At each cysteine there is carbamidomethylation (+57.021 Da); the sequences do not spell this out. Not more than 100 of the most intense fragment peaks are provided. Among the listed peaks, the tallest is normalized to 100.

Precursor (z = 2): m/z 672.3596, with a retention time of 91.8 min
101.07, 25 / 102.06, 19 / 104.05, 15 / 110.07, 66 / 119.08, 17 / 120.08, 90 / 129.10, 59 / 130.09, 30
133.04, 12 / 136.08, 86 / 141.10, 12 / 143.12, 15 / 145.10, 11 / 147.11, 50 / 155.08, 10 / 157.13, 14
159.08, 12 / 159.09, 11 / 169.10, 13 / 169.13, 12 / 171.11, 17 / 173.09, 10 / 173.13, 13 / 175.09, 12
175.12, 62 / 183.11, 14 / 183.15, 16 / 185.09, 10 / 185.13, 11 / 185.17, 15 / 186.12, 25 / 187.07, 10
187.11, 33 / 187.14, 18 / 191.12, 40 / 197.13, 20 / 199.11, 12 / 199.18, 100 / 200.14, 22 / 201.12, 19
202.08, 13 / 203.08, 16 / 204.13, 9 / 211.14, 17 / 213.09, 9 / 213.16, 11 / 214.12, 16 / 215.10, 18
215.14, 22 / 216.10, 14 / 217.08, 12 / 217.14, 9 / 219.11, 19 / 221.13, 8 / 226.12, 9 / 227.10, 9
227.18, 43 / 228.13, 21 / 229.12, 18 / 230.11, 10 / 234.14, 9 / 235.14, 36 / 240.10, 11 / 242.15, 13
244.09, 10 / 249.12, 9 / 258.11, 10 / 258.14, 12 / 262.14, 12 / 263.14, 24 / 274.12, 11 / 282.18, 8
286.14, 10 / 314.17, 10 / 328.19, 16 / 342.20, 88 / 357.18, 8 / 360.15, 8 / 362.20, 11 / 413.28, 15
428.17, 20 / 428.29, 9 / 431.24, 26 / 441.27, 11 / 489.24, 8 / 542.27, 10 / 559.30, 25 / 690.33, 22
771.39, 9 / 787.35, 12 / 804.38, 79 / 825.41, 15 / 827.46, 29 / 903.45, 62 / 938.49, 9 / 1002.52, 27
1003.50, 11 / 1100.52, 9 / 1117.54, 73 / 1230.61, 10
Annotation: {"175.12": "y1", "431.24": "y4", "559.30": "y5", "690.33": "y6", "804.38": "y7", "903.45": "y8", "1002.52": "y9", "1117.54": "y10", "227.18": "b2", "342.20": "b3", "441.27": "b4", "542.27": "y5-NH3", "787.35": "y7-NH3", "1100.52": "y10-NH3", "199.18": "a2", "413.28": "a4", "314.17": "internal DVV", "328.19": "internal LDV", "101.07": "Imm-Q", "104.05": "Imm-M"}
Leading candidate: ILDVVNMQGAQR - very strong, 99%
Theoretical neutral mass: 1342.7027 Da; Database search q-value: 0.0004; Protein match: Dynein heavy chain, cytoplasmic (dhc-1, Q19020); Protein positions: 1555-1566; Taxon: Caenorhabditis elegans

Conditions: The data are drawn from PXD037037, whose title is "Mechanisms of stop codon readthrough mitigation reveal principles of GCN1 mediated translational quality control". The study covers Caenorhabditis elegans and Homo sapiens. The protein sample was treated with trypsin for digestion. Instrument and fragmentation method: Q Exactive HF, HCD.